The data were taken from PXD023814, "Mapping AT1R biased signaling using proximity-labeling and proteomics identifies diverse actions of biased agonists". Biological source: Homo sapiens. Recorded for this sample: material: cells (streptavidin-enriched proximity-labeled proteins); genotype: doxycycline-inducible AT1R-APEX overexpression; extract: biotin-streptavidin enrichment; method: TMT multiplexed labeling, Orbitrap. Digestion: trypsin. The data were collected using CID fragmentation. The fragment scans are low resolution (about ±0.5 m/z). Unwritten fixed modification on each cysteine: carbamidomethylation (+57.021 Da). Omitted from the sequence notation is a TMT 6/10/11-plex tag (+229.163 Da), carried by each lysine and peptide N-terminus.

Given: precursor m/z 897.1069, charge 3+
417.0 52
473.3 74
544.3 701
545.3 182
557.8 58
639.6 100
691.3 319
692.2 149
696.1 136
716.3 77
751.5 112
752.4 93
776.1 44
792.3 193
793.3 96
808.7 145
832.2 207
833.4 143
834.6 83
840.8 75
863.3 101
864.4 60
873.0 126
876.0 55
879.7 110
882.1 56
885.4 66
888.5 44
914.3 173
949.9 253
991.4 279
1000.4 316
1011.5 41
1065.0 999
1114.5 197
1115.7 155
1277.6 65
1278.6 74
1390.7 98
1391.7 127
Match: LELEDEGVYICEFATFPTGNR
Probability: 0.90
Chemical formula: C117[13C]4H182N27[15N]O39S; Theoretical neutral mass: 2688.2944 Da; Precursor mass error: +1.7 ppm; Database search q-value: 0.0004; From protein: Nectin-1 (NECTIN1, Q15223); Position in protein: 114-134; Protein's organism: Homo sapiens; Neutral mass: 2688.299 Da; Order not shown by the fragments: L1-V8, P17-R21
Interpreted peaks: y5 544.3; y6 691.3; b15^2 1000.4; b15-H2O^2 or b15-NH3^2 991.4; b14^2 949.9; b8 1114.5; y7 792.3; y5 isotope 545.3; b13^2 914.3; y6 isotope 692.2; b10^2 696.1; y8 863.3; b10 1390.7; y7 isotope 793.3; b12^2 840.8; b9 1277.6; y8 isotope 864.4; b8^2 557.8; b11^2 776.1